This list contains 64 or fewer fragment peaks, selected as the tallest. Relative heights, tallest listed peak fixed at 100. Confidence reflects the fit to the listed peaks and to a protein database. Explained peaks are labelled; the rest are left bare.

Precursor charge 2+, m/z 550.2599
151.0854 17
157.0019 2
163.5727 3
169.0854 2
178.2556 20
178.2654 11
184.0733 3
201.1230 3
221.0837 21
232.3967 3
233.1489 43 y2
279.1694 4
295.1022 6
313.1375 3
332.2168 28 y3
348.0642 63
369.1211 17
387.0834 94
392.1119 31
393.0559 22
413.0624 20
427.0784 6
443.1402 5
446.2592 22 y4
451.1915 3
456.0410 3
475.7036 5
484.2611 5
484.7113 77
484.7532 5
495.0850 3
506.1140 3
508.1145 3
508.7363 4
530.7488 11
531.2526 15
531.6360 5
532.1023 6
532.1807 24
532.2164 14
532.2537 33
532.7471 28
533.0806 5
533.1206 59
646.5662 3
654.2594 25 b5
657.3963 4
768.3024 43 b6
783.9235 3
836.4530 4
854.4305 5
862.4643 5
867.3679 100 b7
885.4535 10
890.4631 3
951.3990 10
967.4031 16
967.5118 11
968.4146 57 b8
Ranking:
#1 FPM(ox)DFNVTL (firm)
PTMs: oxidation on M3; Matched intensity: 30%; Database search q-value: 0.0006; Protein match: Interferon gamma receptor 2 (IFNGR2, P38484); Species: Homo sapiens; Order not fixed by the main ion series: F1-F5

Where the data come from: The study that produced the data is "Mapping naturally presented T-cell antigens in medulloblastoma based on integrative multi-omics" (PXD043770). The sample is from Homo sapiens. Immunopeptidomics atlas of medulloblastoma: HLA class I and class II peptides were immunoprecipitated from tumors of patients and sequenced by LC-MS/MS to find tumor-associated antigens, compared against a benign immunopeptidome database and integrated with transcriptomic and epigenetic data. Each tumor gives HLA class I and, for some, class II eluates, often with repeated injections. Conditions of this sample: material: brain tumor tissue; clinical group: medulloblastoma; extract: HLA class I immunoprecipitation (W6/32). Which protease was used? None; the peptides were measured undigested. Instrument used: Orbitrap Fusion Lumos. Fragmentation used: CID.